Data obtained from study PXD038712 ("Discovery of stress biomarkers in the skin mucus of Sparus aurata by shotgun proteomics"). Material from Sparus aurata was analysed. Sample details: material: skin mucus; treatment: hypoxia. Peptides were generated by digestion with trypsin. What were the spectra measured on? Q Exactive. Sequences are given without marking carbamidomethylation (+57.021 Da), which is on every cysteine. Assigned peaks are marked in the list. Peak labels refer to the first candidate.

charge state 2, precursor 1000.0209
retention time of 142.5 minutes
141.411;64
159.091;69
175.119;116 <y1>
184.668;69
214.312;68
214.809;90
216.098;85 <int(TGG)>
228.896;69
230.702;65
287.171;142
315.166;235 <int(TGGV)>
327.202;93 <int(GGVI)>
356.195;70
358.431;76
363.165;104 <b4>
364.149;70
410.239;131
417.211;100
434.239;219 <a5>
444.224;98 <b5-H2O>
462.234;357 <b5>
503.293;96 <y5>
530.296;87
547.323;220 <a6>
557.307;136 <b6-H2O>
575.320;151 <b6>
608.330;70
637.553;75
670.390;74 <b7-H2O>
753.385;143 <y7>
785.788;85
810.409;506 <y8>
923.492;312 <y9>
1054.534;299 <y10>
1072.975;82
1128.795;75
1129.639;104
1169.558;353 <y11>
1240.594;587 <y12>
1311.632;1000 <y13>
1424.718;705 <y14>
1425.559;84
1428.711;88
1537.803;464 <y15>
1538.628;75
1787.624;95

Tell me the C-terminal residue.
Arginine [R].

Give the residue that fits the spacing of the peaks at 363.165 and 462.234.
It works out to 99.069, which fits valine (V) (residue mass 99.068).

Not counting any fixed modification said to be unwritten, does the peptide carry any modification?
No, none.

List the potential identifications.
FTGGVIIAADMLGSYGSLAR
Confidence: near certain, 99%
Lower-ranked matches: n/a

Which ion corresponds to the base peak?
It is y13 at m/z 1311.632: the last 13 residues (AADMLGSYGSLAR), charge 1+.

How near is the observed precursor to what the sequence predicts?
Taking 1000.0195 as the calculated m/z, the error equals +1.4 ppm.

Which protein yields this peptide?
Proteasome subunit beta type-4 (PSMB4, A0A671USW5), residues 57 to 76 (other genes whose proteins hold it: 1).

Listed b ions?
b4, b5 and b6.